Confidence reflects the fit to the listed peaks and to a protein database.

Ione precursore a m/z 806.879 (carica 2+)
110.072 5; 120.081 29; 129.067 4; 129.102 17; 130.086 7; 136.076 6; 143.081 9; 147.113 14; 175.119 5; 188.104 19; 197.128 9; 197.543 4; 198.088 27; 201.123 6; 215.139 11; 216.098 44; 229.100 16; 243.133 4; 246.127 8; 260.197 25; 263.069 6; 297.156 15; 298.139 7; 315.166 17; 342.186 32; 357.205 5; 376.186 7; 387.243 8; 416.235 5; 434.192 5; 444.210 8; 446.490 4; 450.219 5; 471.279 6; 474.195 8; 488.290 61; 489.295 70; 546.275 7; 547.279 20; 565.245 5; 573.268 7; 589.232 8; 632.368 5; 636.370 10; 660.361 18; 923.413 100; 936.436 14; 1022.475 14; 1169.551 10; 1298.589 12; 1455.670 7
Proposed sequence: NTVEFVPNFDDTSK
Probability: 0.99
Molecular formula: C71H105N17O26; Intensity explained: 50%; Bond coverage: 8 of 13; Protein match: DNA topoisomerase 4 subunit A (parC, Q45066); Location: 140-153; Order not shown by the fragments: N1-T2, P7-F9, D11-S13
Peak identities: y1 (147.113); y4 (450.219); y5 (565.245); y8 (923.413); y9 (1022.475); y10 (1169.551); y11 (1298.589); b2 (216.098); b3 (315.166); b4 (444.210); y1-H2O (129.102); y1-NH3 (130.086); b2-H2O (198.088); b3-H2O (297.156); b3-NH3 (298.139); b5-H2O (573.268); a2 (188.104); int(VP) (197.128); int(TV) (201.123); int(VEF) (376.186); int(PNFD) (474.195); immonium F (120.081)

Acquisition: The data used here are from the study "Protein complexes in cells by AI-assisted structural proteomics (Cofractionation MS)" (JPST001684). The biological material was derived from Bacillus subtilis subsp. subtilis str. 168. Conditions of this sample: strain: 168. Proteins were cut into peptides with trypsin. The peptides were measured on Q Exactive.